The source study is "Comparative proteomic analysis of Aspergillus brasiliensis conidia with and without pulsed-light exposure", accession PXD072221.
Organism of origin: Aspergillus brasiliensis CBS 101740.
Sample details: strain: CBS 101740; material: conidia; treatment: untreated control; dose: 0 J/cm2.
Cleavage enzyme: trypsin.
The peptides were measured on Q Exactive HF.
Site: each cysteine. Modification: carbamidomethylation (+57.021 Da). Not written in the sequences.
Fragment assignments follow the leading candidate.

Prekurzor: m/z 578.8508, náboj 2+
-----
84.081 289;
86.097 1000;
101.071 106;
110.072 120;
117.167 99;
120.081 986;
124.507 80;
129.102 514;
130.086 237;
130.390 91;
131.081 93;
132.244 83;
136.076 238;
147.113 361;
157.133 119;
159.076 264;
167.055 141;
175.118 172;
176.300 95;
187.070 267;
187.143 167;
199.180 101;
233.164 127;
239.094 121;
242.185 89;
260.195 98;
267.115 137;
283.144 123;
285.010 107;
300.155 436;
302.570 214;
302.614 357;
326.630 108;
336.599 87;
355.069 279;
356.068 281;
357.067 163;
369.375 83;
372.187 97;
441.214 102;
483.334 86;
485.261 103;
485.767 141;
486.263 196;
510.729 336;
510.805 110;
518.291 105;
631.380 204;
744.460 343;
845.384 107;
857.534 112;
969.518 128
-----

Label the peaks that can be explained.
147.113 -> y1; 518.291 -> y4; 631.380 -> y5; 744.460 -> y6; 857.534 -> y7; 187.070 -> b2; 300.155 -> b3; 129.102 -> y1-H2O; 130.086 -> y1-NH3; 372.187 -> y3-H2O; 159.076 -> a2; 84.081 -> imm(K-NH3); 86.097 -> imm(L/I); 101.071 -> imm(Q)

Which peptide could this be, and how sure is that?
DALILLKQDK (prob. 99%)